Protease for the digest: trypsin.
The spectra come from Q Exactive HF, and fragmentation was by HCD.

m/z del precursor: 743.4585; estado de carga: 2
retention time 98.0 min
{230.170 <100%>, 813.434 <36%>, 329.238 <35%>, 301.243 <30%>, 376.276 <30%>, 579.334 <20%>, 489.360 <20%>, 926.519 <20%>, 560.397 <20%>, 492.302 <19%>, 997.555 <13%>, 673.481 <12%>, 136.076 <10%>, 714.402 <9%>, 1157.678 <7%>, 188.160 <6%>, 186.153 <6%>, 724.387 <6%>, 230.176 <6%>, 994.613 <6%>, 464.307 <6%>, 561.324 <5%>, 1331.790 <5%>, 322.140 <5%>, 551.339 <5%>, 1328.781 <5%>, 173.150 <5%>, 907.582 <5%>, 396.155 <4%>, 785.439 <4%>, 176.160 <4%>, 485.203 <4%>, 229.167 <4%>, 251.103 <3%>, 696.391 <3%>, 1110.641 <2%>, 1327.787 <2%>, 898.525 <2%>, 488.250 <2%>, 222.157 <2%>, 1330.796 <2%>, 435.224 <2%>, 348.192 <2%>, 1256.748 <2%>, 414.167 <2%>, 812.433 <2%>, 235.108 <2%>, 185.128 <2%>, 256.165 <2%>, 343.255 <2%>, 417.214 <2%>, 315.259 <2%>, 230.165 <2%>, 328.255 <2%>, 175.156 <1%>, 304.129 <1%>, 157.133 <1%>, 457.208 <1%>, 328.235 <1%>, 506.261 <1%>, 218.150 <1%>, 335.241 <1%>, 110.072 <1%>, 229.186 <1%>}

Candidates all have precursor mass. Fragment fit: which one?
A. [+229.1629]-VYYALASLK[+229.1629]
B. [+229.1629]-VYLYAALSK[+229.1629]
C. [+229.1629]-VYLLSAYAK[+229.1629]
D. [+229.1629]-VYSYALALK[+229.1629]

Option D. Matched b and y fragment ions: 9 for A, 7 for B, 7 for C and 14 for D.

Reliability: firm, 99%
Peak assignments:
230.17: cleaved tag
813.43: b5
329.24: b1
301.24: a1
376.28: y1
579.33: b3
489.36: y2
926.52: b6
560.40: y3
492.30: b2
997.56: b7
673.48: y4
136.08: imm Y
1157.68: y8
724.39: b4-H2O
994.61: y7
464.31: a2
561.32: b3-H2O
322.14: internal SYA
551.34: a3
907.58: y6
396.16: internal YSY-H2O
785.44: a5
485.20: internal YSYA
251.10: internal YS
1110.64: b8
898.53: a6
435.22: internal SYAL
348.19: internal YAL
414.17: internal YSY
235.11: internal YA
185.13: internal AL
256.17: internal ALA
304.13: internal SYA-H2O
157.13: internal AL-CO